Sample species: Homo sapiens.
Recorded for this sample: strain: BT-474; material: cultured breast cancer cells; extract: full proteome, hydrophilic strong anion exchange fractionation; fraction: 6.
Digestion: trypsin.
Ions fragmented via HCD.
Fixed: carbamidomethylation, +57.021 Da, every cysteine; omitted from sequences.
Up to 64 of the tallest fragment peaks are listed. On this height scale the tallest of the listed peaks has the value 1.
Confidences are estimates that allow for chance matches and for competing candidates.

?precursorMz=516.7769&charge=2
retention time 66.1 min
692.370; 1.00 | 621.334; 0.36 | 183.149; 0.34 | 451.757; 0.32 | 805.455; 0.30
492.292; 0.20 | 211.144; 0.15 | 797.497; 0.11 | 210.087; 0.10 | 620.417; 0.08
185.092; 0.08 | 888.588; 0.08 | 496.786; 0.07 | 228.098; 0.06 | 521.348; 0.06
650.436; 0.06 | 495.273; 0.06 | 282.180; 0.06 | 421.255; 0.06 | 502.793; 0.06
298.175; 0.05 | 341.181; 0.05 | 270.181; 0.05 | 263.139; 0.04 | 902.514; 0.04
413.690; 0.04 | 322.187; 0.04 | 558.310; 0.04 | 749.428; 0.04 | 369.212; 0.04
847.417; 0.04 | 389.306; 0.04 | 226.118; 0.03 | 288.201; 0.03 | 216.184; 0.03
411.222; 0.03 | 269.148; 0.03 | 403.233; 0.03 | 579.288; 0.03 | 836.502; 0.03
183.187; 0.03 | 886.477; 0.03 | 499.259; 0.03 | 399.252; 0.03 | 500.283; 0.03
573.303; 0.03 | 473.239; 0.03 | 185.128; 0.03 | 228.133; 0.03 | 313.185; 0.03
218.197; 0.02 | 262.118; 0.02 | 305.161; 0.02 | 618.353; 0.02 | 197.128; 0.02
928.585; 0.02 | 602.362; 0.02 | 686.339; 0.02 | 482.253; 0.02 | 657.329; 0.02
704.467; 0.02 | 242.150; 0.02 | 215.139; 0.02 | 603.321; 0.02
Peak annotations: y2 at 322.187, y3 at 421.255, y4 at 492.292, y5 at 621.334, y6 at 692.370, y7 at 805.455, y7^2 at 403.233, y8 at 902.514, y8^2 at 451.757, b2 at 228.098, b3 at 341.181, y2-NH3 at 305.161, y5-H2O at 603.321, b2-H2O at 210.087, a3 at 313.185, int PI-CO at 183.149, int IA at 185.128, int PI at 211.144, int PIA at 282.180, int PIAE at 411.222
Best candidate: [Carbamyl]-SPIAEAVFR [0.99]
Mass error: -0.7 ppm; Matched intensity: 65%; Bond coverage: 7 of 8; Protein match: Low molecular weight phosphotyrosine protein phosphatase (ACP1, P24666); Location: 20-28; Stretches of unproven order: F8-R9